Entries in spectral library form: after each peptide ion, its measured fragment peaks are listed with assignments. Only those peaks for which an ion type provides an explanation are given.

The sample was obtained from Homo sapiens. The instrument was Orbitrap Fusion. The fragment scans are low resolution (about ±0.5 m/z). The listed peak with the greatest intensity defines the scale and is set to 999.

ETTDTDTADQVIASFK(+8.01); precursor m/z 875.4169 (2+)
> 460.27 <999> "y4"
> 573.34 <737> "y5"
> 389.23 <642> "y3"
> 1087.56 <631> "y10"
> 915.47 <586> "y8"
> 986.49 <541> "y9"
> 1202.55 <502> "y11"
> 1203.55 <440> "y11 M+1"
> 987.50 <408> "y9 M+1"
> 1088.56 <394> "y10 M+1"
> 302.25 <378> "y2"
> 213.13 <363> "b2-H2O"
> 800.44 <359> "y7"
> 155.15 <347> "y1"
> 314.12 <340> "b3-H2O"
> 916.45 <331> "y8 M+1"
> 530.17 <309> "b5-H2O"
> 1304.60 <286> "y12 M+1"
> 1303.61 <281> "y12"
> 203.11 <273> "a2"
> 672.42 <266> "y6"
> 429.18 <236> "b4-H2O"
> 1419.59 <214> "y13 M+1"
> 1418.60 <195> "y13"
> 461.25 <188> "y4 M+1"
> 574.34 <183> "y5 M+1"
> 231.16 <182> "b2"
> 801.44 <163> "y7 M+1"
> 783.44 <143> "y7-NH3"
> 673.33 <133> "y6 M+1"
> 390.18 <129> "y3 M+1"
> 442.24 <120> "y4-H2O"
Certainty: 99%

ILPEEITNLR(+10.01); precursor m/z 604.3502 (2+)
> 199.14 <999> "a2"
> 981.48 <891> "y8"
> 755.42 <858> "y6"
> 491.40 <808> "y8^2+"
> 884.44 <712> "y7"
> 227.06 <525> "b2"
> 982.44 <434> "y8 M+1"
> 626.35 <373> "y5"
> 185.13 <348> "y1"
> 513.27 <330> "y4"
> 885.41 <326> "y7 M+1"
> 756.32 <309> "y6 M+1"
> 893.43 <97> "b8-NH3"
> 866.46 <92> "y7-H2O"
> 627.38 <92> "y5 M+1"
> 298.17 <89> "y2"
Certainty: 99%

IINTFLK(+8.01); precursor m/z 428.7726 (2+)
> 199.16 <999> "a2"
> 120.09 <695> "imm. F"
> 630.34 <582> "y5"
> 137.09 <516> "y1-H2O"
> 155.09 <454> "y1"
> 268.17 <451> "y2"
> 743.39 <328> "y6"
> 415.25 <265> "y3"
> 516.31 <181> "y4"
> 227.19 <156> "b2"
> 613.30 <148> "y5-NH3"
> 631.31 <148> "y5 M+1"
> 744.46 <113> "y6 M+1"
> 612.33 <71> "y5-H2O"
> 416.20 <55> "y3 M+1"
Certainty: 99%

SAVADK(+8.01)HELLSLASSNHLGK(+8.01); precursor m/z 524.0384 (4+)
> 821.37 <999> "y8"
> 750.38 <876> "y7"
> 159.03 <653> "b2"
> 480.17 <511> "b9^2+"
> 212.09 <436> "y2"
> 822.33 <419> "y8 M+1"
> 663.32 <344> "y6"
> 580.32 <320> "b6 or b11^2+"
> 411.29 <319> "y8^2+"
> 325.14 <297> "y3"
> 462.28 <276> "y4"
> 1021.39 <268> "y10"
> 934.41 <256> "y9"
> 258.14 <248> "b3"
> 803.41 <238> "y8-H2O"
> 751.35 <219> "y7 M+1"
> 576.26 <203> "y5"
> 444.26 <195> "b5 or y4-H2O"
Certainty: 99%